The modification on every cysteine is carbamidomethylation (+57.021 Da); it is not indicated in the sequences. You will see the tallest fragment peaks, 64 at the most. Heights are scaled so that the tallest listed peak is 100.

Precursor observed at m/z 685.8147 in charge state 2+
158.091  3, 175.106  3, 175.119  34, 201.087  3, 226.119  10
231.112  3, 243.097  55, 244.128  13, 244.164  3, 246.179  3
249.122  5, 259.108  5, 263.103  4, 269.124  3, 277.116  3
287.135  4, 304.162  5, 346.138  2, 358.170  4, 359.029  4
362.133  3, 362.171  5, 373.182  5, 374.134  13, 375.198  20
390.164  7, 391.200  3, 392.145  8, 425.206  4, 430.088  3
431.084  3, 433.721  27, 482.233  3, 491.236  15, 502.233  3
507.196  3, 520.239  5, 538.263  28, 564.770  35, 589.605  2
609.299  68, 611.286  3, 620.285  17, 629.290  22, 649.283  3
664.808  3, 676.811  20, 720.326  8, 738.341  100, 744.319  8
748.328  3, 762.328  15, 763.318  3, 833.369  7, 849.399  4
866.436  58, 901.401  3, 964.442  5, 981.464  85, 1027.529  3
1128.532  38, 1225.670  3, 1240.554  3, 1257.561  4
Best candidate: [Acetyl]-AEFDKEAYAER (prob. 0.99)
Mods: acetylation on the N-terminus
Calculated mass: 1369.6150 Da
Error: -0.1 ppm
Share of listed intensity explained: 90%
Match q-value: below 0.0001
Protein: Large ribosomal subunit protein uL10 (rplJ, O67760)
Location: 2-12
Peaks accounted for:
158.091  y1-NH3
175.119  y1
201.087  int. EA
243.097  b2
244.128  int. DK
249.122  int. EF-CO
259.108  int. EF-H2O
263.103  int. FD
277.116  int. EF
287.135  y2-NH3
304.162  y2
358.170  y3-NH3
362.171  a3
374.134  int. EFD-H2O
375.198  y3
390.164  b3
391.200  int. FDK
392.145  int. EFD
425.206  y7-NH3^2
433.721  y7^2
482.233  y8-H2O^2
491.236  y8^2
520.239  int. EFDK
538.263  y4
564.770  y9^2
609.299  y5
620.285  y10-H2O^2
629.290  y10^2
676.811  parent-H2O^2
720.326  y6-H2O
738.341  y6
744.319  b6-H2O
762.328  b6
833.369  b7
866.436  y7
964.442  y8-NH3
981.464  y8
1128.532  y9
1240.554  y10-NH3

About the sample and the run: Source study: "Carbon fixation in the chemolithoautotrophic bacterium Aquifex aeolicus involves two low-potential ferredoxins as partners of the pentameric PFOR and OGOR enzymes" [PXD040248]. The biological source of the sample is Aquifex aeolicus. Peptides were generated by digestion with trypsin. The peptide ions were fragmented by HCD; the mass spectrometer was Q Exactive.